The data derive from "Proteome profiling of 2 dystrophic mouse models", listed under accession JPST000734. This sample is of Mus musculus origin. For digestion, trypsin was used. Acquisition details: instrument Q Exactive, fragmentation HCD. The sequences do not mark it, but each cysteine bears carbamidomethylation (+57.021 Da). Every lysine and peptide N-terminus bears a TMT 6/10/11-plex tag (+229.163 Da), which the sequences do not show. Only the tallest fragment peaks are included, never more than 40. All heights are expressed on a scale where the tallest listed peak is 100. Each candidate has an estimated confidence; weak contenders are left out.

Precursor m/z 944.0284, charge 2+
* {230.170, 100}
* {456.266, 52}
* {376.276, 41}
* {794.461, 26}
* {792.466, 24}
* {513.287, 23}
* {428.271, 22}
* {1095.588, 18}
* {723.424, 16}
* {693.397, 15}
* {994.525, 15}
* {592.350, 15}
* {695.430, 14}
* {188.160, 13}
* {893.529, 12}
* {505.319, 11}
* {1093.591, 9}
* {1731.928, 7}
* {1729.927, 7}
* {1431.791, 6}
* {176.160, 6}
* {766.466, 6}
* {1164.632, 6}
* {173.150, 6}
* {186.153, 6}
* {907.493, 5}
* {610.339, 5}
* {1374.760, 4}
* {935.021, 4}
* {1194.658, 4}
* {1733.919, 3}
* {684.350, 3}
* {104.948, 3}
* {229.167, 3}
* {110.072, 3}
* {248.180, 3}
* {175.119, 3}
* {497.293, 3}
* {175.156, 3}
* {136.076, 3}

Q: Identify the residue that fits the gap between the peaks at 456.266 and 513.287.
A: The interval measures 57.021 and matches glycine (G), residue mass 57.021.

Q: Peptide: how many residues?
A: It has 14 residues.

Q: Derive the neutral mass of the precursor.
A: The m/z less the proton mass (1.00728), all multiplied by 2, is 1886.042 Da.

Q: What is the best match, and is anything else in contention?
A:
1) PEGPLAVSDVTSEK (99%)

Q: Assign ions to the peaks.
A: 230.170 cleaved tag | 376.276 y1 | 428.271 a2 | 456.266 b2 | 505.319 y2 | 513.287 b3 | 592.350 y3 | 610.339 b4 | 693.397 y4 | 695.430 a5 | 723.424 b5 | 766.466 a6 | 792.466 y5 | 794.461 b6 | 893.529 b7 | 907.493 y6 | 935.021 parent-H2O^2 | 994.525 y7 | 1093.591 y8 | 1095.588 b9 | 1164.632 y9 | 1194.658 b10 | 1374.760 y11 | 1431.791 y12

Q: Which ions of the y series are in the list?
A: y1, y2, y3, y4, y5, y6, y7, y8, y9, y11 and y12.

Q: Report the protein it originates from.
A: Titin (Ttn, A2ASS6), residues 23347 to 23360.

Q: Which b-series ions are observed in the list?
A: b2, b3, b4, b5, b6, b7, b9 and b10.